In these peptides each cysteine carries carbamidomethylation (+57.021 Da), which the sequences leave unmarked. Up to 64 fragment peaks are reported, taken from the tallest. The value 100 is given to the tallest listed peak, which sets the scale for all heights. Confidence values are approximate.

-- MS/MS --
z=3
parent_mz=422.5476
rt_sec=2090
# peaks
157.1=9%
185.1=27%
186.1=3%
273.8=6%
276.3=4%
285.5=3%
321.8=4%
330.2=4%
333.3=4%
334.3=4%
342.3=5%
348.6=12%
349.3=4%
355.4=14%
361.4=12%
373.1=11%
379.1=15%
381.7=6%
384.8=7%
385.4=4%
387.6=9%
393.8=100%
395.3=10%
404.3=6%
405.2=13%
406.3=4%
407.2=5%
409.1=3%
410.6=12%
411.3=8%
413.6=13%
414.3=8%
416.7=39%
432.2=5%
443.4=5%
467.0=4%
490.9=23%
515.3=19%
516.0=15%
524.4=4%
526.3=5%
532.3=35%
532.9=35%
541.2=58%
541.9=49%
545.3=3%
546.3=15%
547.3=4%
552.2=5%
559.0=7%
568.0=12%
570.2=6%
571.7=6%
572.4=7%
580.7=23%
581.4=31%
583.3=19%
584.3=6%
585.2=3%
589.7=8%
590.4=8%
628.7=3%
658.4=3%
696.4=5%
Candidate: SPTFHLGDAAHL, 98%
Modified residues: none; Error: +0.7 ppm; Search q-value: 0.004; Measured neutral mass: 1264.621 Da; Specificity: one end was not made by the enzyme
Annotation:
ion	m/z
a2	157.1
b2	185.1
y7 2+	348.6
y10 3+	361.4
b11 3+	379.1
y11 3+	393.8
a4	405.2
y4	411.3
parent-H2O 3+	416.7
y9 2+	490.9
y5	526.3
y10 2+	541.2
b5-H2O	552.2
b11 2+	568.0
b5	570.2
y6	583.3
y6 13C	584.3
y7	696.4

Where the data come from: Experimental condition: run type: standard; material: synthetic tryptic peptide pool. Note that the data were acquired on Orbitrap Fusion ETD with CID fragmentation. Expect fragment mass errors of up to 0.5 m/z. These are synthetic peptides, not a digest.